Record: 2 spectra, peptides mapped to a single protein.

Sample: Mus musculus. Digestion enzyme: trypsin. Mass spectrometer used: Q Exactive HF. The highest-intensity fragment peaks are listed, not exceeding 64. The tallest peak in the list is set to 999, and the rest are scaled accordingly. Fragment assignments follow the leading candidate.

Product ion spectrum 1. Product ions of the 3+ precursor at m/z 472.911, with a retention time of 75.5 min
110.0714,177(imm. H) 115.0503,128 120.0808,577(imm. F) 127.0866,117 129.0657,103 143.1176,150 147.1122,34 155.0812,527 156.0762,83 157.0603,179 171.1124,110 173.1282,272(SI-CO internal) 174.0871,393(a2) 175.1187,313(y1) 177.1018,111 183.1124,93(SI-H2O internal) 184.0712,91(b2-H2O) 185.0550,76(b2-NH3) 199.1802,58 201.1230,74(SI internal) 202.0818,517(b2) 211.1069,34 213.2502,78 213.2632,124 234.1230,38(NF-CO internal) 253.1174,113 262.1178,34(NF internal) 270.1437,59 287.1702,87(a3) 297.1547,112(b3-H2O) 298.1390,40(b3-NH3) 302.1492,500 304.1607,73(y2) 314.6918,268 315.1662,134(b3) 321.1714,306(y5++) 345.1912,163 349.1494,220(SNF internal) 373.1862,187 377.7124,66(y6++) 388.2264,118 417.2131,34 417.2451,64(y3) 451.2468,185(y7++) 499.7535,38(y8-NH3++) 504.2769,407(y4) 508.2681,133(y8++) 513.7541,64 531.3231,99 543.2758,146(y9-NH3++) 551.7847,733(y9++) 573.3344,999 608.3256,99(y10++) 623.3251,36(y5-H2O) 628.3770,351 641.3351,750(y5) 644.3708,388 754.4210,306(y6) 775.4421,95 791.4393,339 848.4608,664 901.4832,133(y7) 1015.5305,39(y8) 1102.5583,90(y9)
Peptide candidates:
  NSISNFLHSLER [99%]

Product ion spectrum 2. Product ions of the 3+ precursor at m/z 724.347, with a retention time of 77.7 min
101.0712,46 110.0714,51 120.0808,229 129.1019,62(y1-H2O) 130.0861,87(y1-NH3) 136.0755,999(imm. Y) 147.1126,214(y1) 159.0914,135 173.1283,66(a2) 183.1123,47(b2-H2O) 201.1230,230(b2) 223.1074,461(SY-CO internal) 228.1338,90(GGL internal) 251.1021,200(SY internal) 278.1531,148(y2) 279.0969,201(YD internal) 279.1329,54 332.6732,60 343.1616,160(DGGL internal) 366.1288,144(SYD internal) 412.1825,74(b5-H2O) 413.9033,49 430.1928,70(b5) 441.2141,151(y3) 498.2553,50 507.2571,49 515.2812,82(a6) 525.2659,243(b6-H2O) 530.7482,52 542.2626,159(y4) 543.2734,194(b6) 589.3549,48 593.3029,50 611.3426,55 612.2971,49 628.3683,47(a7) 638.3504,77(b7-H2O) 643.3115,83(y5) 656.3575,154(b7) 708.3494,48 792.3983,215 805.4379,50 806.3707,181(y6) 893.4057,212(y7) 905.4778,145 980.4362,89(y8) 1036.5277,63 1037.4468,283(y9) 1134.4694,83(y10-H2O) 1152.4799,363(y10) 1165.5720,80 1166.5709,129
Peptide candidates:
  LSDGGLLLSYDGSSYTTYMK [99%]

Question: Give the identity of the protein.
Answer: Acetyl-CoA carboxylase 1 (Acaca, Q5SWU9).